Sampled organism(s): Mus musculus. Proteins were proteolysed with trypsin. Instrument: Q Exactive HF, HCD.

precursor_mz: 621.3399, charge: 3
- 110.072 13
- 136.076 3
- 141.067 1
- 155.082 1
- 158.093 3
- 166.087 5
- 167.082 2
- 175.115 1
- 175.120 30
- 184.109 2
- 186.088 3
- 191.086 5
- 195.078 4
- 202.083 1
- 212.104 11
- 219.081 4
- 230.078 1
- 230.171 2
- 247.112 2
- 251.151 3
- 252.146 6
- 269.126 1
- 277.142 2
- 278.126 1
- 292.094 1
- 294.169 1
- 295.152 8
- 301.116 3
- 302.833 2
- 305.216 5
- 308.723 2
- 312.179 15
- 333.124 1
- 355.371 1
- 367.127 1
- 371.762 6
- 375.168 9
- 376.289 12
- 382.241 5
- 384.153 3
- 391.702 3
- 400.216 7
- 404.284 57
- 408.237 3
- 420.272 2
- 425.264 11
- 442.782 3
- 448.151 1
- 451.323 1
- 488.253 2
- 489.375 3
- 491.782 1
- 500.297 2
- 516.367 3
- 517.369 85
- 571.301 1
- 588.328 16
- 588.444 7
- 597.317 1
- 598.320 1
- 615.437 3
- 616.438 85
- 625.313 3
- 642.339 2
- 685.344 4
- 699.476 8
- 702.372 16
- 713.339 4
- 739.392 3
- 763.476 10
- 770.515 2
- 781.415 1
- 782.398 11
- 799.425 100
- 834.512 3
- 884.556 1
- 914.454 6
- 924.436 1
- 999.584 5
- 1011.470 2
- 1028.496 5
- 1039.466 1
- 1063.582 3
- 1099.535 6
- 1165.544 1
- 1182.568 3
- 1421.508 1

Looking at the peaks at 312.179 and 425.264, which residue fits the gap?
They sit 113.085 apart, and that matches leucine or isoleucine (L/I) (residue mass 113.084).

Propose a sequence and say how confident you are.
[+304.2071]-VLVM[+15.9949]ANDPNYLHR - very strong

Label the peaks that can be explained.
y1 (175.120), y2 (312.179), y3 (425.264), y4 (588.328), y5 (702.372), y6 (799.425), y6^2 (400.216), y7 (914.454), y8 (1028.496), y9 (1099.535), b1 (404.284), b2 (517.369), b3 (616.438), b4 (763.476), b5 (834.512), b7 (1063.582), y1-NH3 (158.093), y2-H2O (294.169), y2-NH3 (295.152), y3-NH3 (408.237), y4-NH3 (571.301), y5-NH3 (685.344), y6-NH3 (782.398), y6-NH3^2 (391.702), y8-NH3 (1011.470), y10-CH4SO (1182.568), b4-CH4SO (699.476), b5-CH4SO (770.515), b6-CH4SO (884.556), b7-CH4SO (999.584), a1 (376.289), a2 (489.375), a3 (588.444), int(PN-CO) (184.109), int(AN) (186.088), int(M[+15.9949]A-CO) (191.086), int(ND-CO) (202.083), int(PN) (212.104), int(M[+15.9949]A) (219.081), int(ND) (230.078), int(VM[+15.9949]) (247.112), int(LH) (251.151), int(AND) (301.116), int(M[+15.9949]AN) (333.124), int(PNY) (375.168), int(M[+15.9949]AND) (448.151), int(PNYL) (488.253), int(PNYLH) (625.313), immonium H (110.072), immonium Y (136.076), tag ion (305.216)

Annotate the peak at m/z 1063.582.
The peak at m/z 1063.582 belongs to b7, i.e. the first 7 residues (VLVMAND), charge 1+.